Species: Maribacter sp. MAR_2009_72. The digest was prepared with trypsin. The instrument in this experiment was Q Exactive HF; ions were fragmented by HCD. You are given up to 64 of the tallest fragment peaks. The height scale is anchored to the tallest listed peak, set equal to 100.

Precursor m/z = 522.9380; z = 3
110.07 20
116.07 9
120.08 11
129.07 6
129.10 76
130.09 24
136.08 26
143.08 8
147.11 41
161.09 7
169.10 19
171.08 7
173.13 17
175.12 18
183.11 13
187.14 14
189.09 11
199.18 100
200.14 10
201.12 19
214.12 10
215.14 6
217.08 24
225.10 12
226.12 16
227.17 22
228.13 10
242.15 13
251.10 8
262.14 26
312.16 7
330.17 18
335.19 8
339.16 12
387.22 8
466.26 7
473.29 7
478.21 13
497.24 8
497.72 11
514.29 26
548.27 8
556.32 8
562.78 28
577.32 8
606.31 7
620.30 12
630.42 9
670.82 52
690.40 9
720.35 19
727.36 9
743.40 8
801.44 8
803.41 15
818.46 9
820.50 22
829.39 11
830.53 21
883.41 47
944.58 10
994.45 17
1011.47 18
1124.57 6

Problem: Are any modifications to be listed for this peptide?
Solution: No modifications to list.

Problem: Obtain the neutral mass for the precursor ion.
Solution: The neutral mass is 1565.792 Da, from (m/z − 1.00728) × 3.

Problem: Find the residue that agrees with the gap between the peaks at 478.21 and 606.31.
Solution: They sit 128.10 apart, and that matches lysine (K) (residue mass 128.09).

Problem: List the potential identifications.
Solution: IITDIQYNKSEDK, probability 0.85 or LITDIQYNKSEDK, probability 0.15
The sequence fits with Ile and with Leu.

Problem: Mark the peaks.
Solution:
ion	m/z
y1	147.11
y2	262.14
y4	478.21
y5	606.31
y6	720.35
y7	883.41
y8	1011.47
y9^2	562.78
y10^2	620.30
y11^2	670.82
y12^2	727.36
b2	227.17
y1-18	129.10
y1-17	130.09
y8-17	994.45
y8-18^2	497.24
y8-17^2	497.72
a2	199.18
int(IT-28)	187.14
int(TD-28)	189.09
int(IT)	215.14
int(TD)	217.08
int(IQ)	242.15
int(ITD-18)	312.16
int(ITD)	330.17
Y immonium	136.08

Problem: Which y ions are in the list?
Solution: y1, y2, y4, y5, y6, y7, y8, y9, y10, y11 and y12.